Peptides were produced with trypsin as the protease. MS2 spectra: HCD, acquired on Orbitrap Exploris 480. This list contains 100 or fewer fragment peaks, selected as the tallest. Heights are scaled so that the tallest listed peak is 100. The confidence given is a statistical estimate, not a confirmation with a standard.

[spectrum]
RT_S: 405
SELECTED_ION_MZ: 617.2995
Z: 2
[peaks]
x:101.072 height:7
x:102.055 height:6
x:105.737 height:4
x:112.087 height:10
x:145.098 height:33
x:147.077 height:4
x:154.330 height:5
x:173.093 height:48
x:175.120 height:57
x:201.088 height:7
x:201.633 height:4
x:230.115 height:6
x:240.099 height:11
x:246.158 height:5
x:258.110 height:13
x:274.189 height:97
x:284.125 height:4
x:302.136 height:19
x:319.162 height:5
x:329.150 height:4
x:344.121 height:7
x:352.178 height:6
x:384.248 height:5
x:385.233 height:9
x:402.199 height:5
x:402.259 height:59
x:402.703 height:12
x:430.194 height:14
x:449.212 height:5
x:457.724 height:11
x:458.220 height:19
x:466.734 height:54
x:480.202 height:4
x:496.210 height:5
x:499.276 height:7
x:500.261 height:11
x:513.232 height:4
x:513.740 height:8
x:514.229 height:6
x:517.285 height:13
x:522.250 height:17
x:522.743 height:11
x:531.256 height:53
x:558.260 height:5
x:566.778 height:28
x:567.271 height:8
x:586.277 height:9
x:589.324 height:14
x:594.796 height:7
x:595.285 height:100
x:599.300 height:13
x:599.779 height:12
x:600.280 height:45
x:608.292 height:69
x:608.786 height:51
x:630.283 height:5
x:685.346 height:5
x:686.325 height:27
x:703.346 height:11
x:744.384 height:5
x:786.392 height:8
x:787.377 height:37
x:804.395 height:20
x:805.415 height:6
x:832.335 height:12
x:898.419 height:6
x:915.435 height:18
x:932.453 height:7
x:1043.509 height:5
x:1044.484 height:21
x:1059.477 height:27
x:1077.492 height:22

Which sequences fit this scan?
1. TAEQTGEDARR - 99%

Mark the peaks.
175.120: y(1) | 402.259: y(3) | 517.285: y(4) | 703.346: y(6) | 352.178: y(6)++ | 804.395: y(7) | 402.703: y(7)++ | 932.453: y(8) | 466.734: y(8)++ | 531.256: y(9)++ | 566.778: y(10)++ | 173.093: b(2) | 302.136: b(3) | 430.194: b(4) | 832.335: b(8) | 1059.477: b(10) | 384.248: y(3)-H2O | 385.233: y(3)-NH3 | 499.276: y(4)-H2O | 500.261: y(4)-NH3 | 685.346: y(6)-H2O | 686.325: y(6)-NH3 | 786.392: y(7)-H2O | 787.377: y(7)-NH3 | 915.435: y(8)-NH3 | 457.724: y(8)-H2O++ | 458.220: y(8)-NH3++ | 1044.484: y(9)-NH3 | 522.250: y(9)-H2O++ | 522.743: y(9)-NH3++ | 558.260: y(10)-NH3++ | 284.125: b(3)-H2O | 513.232: b(5)-H2O | 145.098: a(2) | 402.199: a(4) | 608.292: prec-H2O++ | 608.786: prec-NH3++ | 201.088: int. AE | 230.115: int. QT | 240.099: int. EQ-H2O | 258.110: int. EQ | 101.072: imm. Q | 102.055: imm. E | 112.087: imm. R-NH3

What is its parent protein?
Transcriptional regulator (C3Y92_10560, A0A4P6HKF2, Solidesulfovibrio carbinolicus), residues 95 to 105.

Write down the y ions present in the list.
y1, y3, y4, y6, y7, y8, y9 and y10.

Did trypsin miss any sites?
Yes, 1: after R10.